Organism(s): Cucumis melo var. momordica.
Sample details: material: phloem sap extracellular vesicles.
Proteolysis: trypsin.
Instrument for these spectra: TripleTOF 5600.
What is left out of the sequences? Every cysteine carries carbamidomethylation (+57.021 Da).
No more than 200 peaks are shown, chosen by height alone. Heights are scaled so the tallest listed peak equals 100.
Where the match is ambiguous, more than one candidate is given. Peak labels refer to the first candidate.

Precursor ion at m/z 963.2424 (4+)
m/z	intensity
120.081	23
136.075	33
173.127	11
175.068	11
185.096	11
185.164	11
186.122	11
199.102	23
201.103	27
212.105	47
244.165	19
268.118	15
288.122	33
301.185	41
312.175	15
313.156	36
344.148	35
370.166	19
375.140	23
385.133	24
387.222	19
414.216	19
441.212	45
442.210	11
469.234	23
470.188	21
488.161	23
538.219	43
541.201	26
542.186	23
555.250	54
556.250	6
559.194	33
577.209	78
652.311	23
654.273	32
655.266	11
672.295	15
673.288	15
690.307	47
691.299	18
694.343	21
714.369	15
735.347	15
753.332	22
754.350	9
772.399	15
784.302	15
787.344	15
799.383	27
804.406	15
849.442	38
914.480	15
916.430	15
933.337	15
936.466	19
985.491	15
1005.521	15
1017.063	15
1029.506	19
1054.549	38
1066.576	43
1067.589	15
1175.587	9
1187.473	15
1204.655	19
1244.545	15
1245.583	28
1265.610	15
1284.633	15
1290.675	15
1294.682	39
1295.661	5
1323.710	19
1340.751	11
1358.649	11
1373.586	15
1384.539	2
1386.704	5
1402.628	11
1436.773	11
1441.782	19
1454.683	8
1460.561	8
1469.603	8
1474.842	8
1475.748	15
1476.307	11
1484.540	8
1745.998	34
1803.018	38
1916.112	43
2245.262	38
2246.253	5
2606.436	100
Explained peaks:
2606.44: y24
577.21: b6
690.31: b7
441.21: internal PNTQ
1916.11: y18
1066.58: y20++
301.19: y3
2245.26: y21
1803.02: y17
1746.00: y16
136.08: immonium Y
288.12: internal SEA
559.19: b6-H2O
488.16: b5-H2O
652.31: internal PNTQNP
244.17: y2
1204.66: y22++
672.30: b7-H2O
787.34: b8
1244.55: b12
2246.25: y21 M+1
Sequences that fit: {"DSSSEAIPNTQNPTYLTDLGPITITHERDGVLIGPK": 0.90}
Mods: none
Molecular formula: C167H269N45O59
Theoretical neutral mass: 3848.9432 Da
Neutral mass: 3848.940 Da